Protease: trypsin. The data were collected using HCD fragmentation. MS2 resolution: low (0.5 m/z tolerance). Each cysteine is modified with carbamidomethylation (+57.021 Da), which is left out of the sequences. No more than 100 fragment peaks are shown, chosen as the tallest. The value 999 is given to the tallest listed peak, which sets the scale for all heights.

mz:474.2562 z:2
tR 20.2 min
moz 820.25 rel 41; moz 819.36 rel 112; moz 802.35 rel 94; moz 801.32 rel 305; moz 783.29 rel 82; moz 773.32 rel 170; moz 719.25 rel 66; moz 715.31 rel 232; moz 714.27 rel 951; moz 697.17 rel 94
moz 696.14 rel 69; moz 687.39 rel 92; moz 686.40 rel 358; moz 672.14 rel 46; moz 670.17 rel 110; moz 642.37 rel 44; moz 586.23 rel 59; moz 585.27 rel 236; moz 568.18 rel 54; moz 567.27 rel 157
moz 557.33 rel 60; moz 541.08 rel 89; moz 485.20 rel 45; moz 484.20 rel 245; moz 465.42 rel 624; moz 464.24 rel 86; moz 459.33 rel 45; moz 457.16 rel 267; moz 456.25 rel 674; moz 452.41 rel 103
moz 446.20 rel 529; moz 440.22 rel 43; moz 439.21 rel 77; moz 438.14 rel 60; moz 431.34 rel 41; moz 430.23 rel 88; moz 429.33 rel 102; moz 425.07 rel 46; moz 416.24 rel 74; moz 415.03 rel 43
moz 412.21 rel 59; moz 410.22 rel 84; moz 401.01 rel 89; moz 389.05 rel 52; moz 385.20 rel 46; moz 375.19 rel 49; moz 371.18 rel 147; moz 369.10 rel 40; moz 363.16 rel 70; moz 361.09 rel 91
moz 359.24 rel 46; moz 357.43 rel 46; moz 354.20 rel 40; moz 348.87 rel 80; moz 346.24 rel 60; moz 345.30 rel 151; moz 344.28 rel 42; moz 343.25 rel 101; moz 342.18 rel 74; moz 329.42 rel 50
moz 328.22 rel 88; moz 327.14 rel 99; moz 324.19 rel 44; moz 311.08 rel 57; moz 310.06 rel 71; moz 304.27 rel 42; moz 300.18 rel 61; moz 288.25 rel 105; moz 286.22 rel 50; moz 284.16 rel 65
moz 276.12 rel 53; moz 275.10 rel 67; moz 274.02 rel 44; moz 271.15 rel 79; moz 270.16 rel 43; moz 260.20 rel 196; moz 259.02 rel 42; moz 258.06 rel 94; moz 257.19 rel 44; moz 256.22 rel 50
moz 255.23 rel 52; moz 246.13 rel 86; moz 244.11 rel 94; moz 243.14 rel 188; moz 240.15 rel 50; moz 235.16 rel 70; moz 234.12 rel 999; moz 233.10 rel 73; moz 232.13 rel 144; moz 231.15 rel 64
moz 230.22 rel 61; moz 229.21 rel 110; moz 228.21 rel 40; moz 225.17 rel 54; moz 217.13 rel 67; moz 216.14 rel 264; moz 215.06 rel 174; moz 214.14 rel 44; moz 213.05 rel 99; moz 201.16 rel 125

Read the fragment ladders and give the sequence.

The 2+ precursor ion, m/z 474.2562, has neutral mass 946.498 Da.

y series from the C-terminal end, starting value H2O + H+ (19.018):
y2 234.12: +215.10 = a gap that could be K/Q + S, or N + T
y3 363.16: +129.04 = E
y4 464.24: +101.08 = T
y(n) 719.25: +255.01 = a gap that could be R + V
Taking the last y ion from MH+ leaves 228.26 = a gap that could be D + L/I, or E + V, or M + P, or N + N

The b ladder begins at 1.007 (a proton) and is read from the N-terminus:
b2 229.21: +228.20 = a gap that could be D + L/I, or E + V, or M + P, or N + N
b3 300.18: +70.97 = A
b4 371.18: +71.00 = A
b5 484.20: +113.02 = L/I
b6 585.27: +101.07 = T
b7 714.27: +129.00 = E
b8 801.32: +87.05 = S
Difference between MH+ less water and the last b ion: 128.17 = K/Q

Putting the steps together: [228.20 Da]AALTES(K/Q). This is not a full sequence. I and L are not distinguished.

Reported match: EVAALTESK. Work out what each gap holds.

EV accounts for the 228.20 gap (calc. 228.111).
Its calculated mass is 946.497 Da, and the precursor gives 946.498.

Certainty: very strong
Peak annotations: 234.12 (y2), 363.16 (y3), 464.24 (y4), 719.25 (y7), 229.21 (b2), 300.18 (b3), 371.18 (b4), 484.20 (b5), 585.27 (b6), 714.27 (b7), 801.32 (b8), 567.27 (b6-H2O), 783.29 (b8-H2O), 201.16 (a2), 773.32 (a8), 465.42 (precursor-H2O++), 485.20 (b5 M+1), 568.18 (b6-H2O M+1), 586.23 (b6 M+1), 715.31 (b7 M+1), 802.35 (b8 M+1)